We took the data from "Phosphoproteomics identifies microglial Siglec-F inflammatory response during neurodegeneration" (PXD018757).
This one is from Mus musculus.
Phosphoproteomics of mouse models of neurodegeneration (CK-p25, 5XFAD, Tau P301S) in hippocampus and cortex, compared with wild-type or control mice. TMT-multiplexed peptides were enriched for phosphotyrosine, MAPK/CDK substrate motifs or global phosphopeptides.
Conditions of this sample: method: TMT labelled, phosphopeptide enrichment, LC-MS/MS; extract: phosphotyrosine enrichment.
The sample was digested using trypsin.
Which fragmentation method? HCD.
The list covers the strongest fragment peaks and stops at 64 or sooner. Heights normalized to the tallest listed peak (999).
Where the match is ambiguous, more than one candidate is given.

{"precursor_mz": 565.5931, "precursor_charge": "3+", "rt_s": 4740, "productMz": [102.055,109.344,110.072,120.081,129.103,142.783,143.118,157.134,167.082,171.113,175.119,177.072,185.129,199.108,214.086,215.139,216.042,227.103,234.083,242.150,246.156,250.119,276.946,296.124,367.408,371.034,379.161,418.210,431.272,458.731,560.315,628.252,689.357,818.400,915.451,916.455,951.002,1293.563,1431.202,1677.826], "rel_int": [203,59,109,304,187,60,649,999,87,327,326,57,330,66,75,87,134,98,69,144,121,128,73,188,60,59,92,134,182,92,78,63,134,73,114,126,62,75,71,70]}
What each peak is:
y1: 175.119
y2: 246.156
y4: 431.272
y5: 560.315
y6: 689.357
y7: 818.400
y8: 915.451
b2: 185.129
b3: 242.150
a2: 157.134
E immonium: 102.055
y8 isotope: 916.455
Match: ALGLEES(ph)PEEEGKAR
P(correct): 0.99
Next best: none in contention
Mods: phosphorylation on S7
Chemical formula: C67H112N19O30P
Error: +0.9 ppm
Intensity explained: 44%
Bond coverage: 9 of 14
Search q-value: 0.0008
Protein match: Microtubule-associated protein 1A (Map1a, Q9QYR6)
Position in protein: 1600-1614
Precursor neutral mass: 1693.757 Da